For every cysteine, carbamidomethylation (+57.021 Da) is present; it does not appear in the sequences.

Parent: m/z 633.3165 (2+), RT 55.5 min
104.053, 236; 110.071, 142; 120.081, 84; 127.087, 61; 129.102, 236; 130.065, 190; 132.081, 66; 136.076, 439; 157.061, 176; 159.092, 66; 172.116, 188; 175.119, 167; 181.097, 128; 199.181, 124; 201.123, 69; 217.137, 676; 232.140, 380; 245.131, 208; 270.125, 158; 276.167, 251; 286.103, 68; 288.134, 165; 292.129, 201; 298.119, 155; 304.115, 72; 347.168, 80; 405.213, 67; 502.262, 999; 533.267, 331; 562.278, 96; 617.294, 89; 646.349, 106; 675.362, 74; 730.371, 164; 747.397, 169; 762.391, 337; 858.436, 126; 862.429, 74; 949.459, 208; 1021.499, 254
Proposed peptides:
1. MIYQLDPETR (0.99)
Calculated monoisotopic mass: 1264.6122 Da; Precursor mass error: +5.0 ppm; Matched intensity: 49%; Cleavages seen: 8 of 9; Neutral mass: 1264.618 Da; Order not fixed by the main ion series: M1-I2
Marked peaks: 104.053: M immonium | 136.076: Y immonium | 175.119: y1+ | 217.137: a2+ | 245.131: b2+ | 276.167: y2+ | 292.129: YQ internal | 405.213: y3+ | 502.262: y4+ | 617.294: y5+ | 730.371: y6+ | 858.436: y7+ | 1021.499: y8+
Likely co-fragmented peptide: EWSDTISVDGR/2 at m/z 632.79, with 232.140: y2+ | 347.168: y3+ | 533.267: y5+ | 646.349: y6+ | 747.397: y7+ | 862.429: y8+ | 949.459: y9+

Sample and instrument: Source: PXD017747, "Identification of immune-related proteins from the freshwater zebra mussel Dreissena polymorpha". Sample from Dreissena polymorpha. Digest: trypsin. The experiment used Q Exactive HF as its mass spectrometer.